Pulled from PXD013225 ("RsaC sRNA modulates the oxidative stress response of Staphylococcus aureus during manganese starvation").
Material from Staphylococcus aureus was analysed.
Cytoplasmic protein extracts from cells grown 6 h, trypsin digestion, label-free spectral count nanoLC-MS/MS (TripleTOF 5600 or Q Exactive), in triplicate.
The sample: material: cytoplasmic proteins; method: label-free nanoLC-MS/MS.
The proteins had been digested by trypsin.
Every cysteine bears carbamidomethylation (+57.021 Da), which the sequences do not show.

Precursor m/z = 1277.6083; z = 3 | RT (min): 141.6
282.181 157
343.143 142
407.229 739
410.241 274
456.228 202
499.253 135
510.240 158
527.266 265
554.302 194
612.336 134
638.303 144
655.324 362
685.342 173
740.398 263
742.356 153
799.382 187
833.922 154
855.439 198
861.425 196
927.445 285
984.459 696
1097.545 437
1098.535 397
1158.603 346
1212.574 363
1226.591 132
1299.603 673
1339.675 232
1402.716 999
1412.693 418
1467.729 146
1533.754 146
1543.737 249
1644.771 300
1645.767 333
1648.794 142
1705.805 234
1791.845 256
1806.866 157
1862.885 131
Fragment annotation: y(3) (407.229), y(4) (554.302), y(5) (685.342), y(6) (799.382), y(7) (927.445), y(8) (984.459), y(9) (1097.545), y(10) (1212.574), y(11) (1299.603), y(12) (1412.693), y(13) (1543.737), y(14) (1644.771), y(15) (1791.845), y(16) (1862.885), b(3) (343.143), b(4) (456.228), b(5) (527.266), b(6) (655.324), b(7) (742.356), b(8) (855.439), b(10) (1098.535), b(11) (1226.591), b(12) (1339.675), b(13) (1467.729), b(5)-NH3 (510.240), b(6)-NH3 (638.303), int. PLA (282.181), int. PLAQ (410.241), int. EQLQ (499.253), y(14) isotope (1645.767)
Match: MNPLAQSLNEQLQQSNATAFTMLSDLGQNMFYPK (confidence 0.98)
Chemical formula: C166H260N44O54S3 | Calculated mass: 3829.8114 Da | Error: -2.2 ppm | Bonds covered: 24 of 33 | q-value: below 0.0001